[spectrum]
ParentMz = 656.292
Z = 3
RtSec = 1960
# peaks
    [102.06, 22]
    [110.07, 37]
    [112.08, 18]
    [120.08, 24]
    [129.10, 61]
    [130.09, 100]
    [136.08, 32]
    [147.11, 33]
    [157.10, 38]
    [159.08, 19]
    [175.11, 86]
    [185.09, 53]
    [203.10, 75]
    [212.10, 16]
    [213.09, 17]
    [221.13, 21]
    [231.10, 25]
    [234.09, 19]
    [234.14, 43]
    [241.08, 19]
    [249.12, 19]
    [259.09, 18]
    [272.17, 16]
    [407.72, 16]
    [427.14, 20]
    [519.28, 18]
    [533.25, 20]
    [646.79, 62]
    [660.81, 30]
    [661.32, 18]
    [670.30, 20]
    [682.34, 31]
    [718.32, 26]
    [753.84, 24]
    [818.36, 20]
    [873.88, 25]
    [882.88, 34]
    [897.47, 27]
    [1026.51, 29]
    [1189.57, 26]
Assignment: TTEEADMYESKYGEVSK (99%)
Mods: none
Monoisotopic mass: 1965.8514 Da
Share of listed intensity explained: 69%
Backbone bonds with an ion: 12 of 16
Species: Homo sapiens
Marked peaks: Imm-E at 102.06 | y1-H2O at 129.10 | y1-NH3 at 130.09 | Imm-Y at 136.08 | y1 at 147.11 | a2 at 175.11 | b2-H2O at 185.09 | b2 at 203.10 | internal TE-H2O at 213.09 | internal TE at 231.10 | y2 at 234.14 | internal EE-H2O at 241.08 | internal EE at 259.09 | y5 at 519.28 | y11^2 at 660.81 | y6 at 682.34 | y12^2 at 718.32 | y13^2 at 753.84 | y14^2 at 818.36 | y15-H2O^2 at 873.88 | y15^2 at 882.88 | y8 at 897.47 | y9 at 1026.51 | y10 at 1189.57

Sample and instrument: Sample from Homo sapiens. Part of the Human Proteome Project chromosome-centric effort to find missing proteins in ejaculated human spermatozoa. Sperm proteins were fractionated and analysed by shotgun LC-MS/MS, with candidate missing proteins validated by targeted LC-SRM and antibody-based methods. Experimental condition: material: ejaculated spermatozoa. Protease: trypsin. MS/MS fragmentation: HCD.